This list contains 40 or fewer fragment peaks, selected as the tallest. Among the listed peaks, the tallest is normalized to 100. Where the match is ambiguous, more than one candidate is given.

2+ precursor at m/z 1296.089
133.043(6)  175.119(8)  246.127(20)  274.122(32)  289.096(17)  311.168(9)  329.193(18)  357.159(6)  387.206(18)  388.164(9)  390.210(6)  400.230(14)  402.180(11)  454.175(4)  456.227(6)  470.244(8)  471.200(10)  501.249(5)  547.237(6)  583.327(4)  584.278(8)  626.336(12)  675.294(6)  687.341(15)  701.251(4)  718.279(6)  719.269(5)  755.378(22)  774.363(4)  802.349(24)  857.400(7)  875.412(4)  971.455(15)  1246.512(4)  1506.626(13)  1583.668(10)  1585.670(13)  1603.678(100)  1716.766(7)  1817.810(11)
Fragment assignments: {"y13": 1603.678, "b2": 274.122, "y13 2+": 802.349, "y6": 755.378, "a2": 246.127, "b3": 387.206, "internal C[Carbamidomethyl]Q": 289.096, "y8": 971.455, "y13-H2O": 1585.670, "y12": 1506.626, "y5": 626.336, "internal LC[Carbamidomethyl]Q": 402.180, "y15": 1817.810, "internal C[Carbamidomethyl]QV": 388.164, "y1": 175.119, "b7-H2O": 857.400, "y14": 1716.766, "y3": 390.210, "a1": 133.043, "b4": 547.237, "b5": 675.294, "internal LC[Carbamidomethyl]QV": 501.249, "b6": 774.363, "y10": 1246.512, "b7": 875.412}
Putative peptide: C[Carbamidomethyl]ILC[Carbamidomethyl]QVTLPPYC[Carbamidomethyl]DTDEHVQSR
Est. probability: 0.99
Modified residues: carbamidomethylation on C1, carbamidomethylation on C4 and carbamidomethylation on C12 | Molecular formula: C108H171N31O37S3 | Theoretical neutral mass: 2590.1614 Da | Intensity explained: 75% | Backbone bonds with an ion: 14 of 20 | Observed mass: 2590.163 Da

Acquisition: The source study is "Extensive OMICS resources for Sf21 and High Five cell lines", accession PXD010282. The study covers Spodoptera frugiperda and Trichoplusia ni. The sample: strain: Sf21; material: cells; extract: tryptic peptides, high pH reversed-phase prefractionated; method: MaxQuant Andromeda peak list, HCD FTMS. Proteolysis was carried out with trypsin. Charge deconvolution was applied to those fragments whose charge was readable.